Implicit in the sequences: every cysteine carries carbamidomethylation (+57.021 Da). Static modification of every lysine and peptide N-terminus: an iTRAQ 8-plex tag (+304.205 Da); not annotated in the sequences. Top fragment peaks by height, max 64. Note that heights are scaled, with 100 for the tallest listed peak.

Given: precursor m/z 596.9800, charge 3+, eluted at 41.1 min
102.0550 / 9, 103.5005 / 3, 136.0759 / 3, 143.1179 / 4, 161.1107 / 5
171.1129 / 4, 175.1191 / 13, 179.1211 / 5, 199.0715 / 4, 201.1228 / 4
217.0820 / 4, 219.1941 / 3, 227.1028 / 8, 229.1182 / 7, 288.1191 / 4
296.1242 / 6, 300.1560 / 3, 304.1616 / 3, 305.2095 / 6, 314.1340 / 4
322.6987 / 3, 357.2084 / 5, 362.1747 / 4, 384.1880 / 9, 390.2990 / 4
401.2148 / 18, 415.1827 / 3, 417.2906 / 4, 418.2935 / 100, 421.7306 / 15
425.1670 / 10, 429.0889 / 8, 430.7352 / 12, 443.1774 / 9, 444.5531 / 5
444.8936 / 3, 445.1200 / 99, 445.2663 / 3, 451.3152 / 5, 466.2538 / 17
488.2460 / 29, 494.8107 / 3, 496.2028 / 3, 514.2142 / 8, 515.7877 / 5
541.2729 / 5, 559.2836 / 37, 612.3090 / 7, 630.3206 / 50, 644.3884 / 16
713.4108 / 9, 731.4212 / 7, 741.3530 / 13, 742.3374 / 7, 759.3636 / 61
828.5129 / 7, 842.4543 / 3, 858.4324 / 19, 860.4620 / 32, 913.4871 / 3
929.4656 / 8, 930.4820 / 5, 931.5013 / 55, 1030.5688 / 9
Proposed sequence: LPESEAVEAASPER (confidence 0.99)
Modifications: only the fixed ones
Chemical formula: C69[13C]7H125N20[15N]O28
Monoisotopic mass: 1787.9208 Da
Mass error: -1.5 ppm
Share of listed intensity explained: 72%
Cleavages seen: 12 of 13
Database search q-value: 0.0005
From protein: Threonylcarbamoyl-AMP synthase (Yrdc, Q499R4)
Fragment annotation: 418.29 [b1], 759.36 [y7], 931.50 [b6], 630.32 [y6], 559.28 [y5], 860.46 [b5], 488.25 [y4], 858.43 [y8], 401.21 [y3], 644.39 [b3], 175.12 [y1], 741.35 [y7-H2O], 443.18 [PESE internal], 1030.57 [b7], 384.19 [y3-NH3], 102.06 [E immonium], 713.41 [b4-H2O], 514.21 [PESEA internal], 227.10 [PE internal], 929.47 [y9], 229.12 [VE internal], 731.42 [b4], 612.31 [y6-H2O], 742.34 [y7-NH3], 305.21 [cleaved tag], 296.12 [PES-H2O internal], 541.27 [y5-H2O], 930.48 [y9 13C], 199.07 [ES-H2O internal], 217.08 [ES internal], 143.12 [AV-CO internal], 201.12 [VE-CO internal], 390.30 [a1], 171.11 [AV internal], 314.13 [PES internal], 288.12 [SEA internal], 300.16 [EAV internal], 842.45 [b5-H2O], 304.16 [y2], 913.49 [b6-H2O]

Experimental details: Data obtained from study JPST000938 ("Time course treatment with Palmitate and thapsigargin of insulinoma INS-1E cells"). Derived from Rattus rattus. Experimental condition: material: INS-1E insulinoma cells; strain: INS-1E. Digest: trypsin. Acquired on LTQ Orbitrap Velos with HCD.